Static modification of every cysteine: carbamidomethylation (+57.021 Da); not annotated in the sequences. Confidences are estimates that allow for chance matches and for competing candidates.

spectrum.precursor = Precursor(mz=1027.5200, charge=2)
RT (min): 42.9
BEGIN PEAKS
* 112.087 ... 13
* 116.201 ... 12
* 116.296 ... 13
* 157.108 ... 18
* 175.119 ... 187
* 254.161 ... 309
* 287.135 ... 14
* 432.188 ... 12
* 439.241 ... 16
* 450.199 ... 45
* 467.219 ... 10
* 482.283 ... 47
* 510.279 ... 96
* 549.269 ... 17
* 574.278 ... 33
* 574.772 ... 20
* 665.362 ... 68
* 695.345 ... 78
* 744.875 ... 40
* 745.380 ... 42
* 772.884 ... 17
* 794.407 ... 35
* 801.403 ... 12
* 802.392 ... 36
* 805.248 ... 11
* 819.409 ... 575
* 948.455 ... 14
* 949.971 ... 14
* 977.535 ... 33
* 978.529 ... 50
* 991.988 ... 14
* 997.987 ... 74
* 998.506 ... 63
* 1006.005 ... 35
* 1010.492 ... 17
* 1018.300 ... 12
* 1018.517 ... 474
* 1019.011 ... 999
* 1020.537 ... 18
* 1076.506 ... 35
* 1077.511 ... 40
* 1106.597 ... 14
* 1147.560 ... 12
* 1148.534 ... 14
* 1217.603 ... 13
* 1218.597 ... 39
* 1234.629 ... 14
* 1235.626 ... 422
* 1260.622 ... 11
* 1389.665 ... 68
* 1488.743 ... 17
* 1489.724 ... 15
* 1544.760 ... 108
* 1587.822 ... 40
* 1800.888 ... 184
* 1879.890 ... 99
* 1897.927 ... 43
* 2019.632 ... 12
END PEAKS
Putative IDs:
#1 RPGQAPPDQ(deam)EALQVVYER [55%]
#2 RPGQAPPDQEALQ(deam)VVYER [45%]
The site of the modification is ambiguous.
Labelled peaks under the best match:
| m/z | ion |
|---|---|
| 175.119 | y1 |
| 467.219 | y3 |
| 665.362 | y5 |
| 977.535 | y8 |
| 1106.597 | y9 |
| 1235.626 | y10 |
| 1544.760 | y13 |
| 772.884 | y13^2+ |
| 1800.888 | y16 |
| 1897.927 | y17 |
| 254.161 | b2 |
| 439.241 | b4 |
| 510.279 | b5 |
| 819.409 | b8 |
| 948.455 | b9 |
| 1077.511 | b10 |
| 1148.534 | b11 |
| 574.772 | b11^2+ |
| 1389.665 | b13 |
| 695.345 | b13^2+ |
| 1488.743 | b14 |
| 744.875 | b14^2+ |
| 1587.822 | b15 |
| 794.407 | b15^2+ |
| 157.108 | y1-H2O |
| 287.135 | y2-NH3 |
| 450.199 | y3-NH3 |
| 549.269 | y4-NH3 |
| 1217.603 | y10-H2O |
| 1218.597 | y10-NH3 |
| 801.403 | b8-H2O |
| 802.392 | b8-NH3 |
| 482.283 | a5 |
| 1018.517 | prec-H2O^2+ |
| 1019.011 | prec-NH3^2+ |
| 112.087 | immonium R-NH3 |
| 745.380 | b14^2+ isotope |

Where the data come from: The sample originates from Homo sapiens. Protease: trypsin. Tandem mass spectra were obtained by HCD.